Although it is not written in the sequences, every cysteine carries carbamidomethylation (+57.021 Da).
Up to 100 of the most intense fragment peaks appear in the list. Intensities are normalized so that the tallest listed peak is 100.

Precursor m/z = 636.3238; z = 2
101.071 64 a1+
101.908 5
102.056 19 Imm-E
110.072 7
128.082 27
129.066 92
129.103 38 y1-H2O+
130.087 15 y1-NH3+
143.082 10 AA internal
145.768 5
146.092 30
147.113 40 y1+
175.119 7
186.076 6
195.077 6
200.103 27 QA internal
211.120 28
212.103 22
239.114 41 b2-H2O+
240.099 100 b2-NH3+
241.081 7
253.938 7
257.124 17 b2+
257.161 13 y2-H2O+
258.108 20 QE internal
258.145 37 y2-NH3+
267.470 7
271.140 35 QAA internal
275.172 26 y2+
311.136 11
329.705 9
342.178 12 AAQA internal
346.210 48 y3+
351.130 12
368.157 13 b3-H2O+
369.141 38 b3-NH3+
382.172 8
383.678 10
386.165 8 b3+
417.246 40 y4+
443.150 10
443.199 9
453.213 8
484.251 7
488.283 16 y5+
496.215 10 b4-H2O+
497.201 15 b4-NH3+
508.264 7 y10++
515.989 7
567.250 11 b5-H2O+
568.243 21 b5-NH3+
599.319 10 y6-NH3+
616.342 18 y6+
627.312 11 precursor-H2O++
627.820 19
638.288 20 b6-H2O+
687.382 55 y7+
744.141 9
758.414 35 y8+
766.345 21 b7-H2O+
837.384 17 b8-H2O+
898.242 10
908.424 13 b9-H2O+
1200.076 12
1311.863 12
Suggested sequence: QQEQAAQAAAQK, firm
Modified residues: none
Precursor error: +5.1 ppm
Matched intensity: 70%
Backbone bonds with an ion: 10 of 11
Protein match: Tetratricopeptide repeat protein (HMPREF9195_01050, A0AA87TGN9)
Order taken from the database: none

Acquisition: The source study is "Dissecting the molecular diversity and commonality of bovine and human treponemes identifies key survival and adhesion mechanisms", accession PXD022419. Sample conditions: organism: Treponema sp. T19; material: cell pellet. Digested with trypsin. For these measurements the instrument was Q Exactive.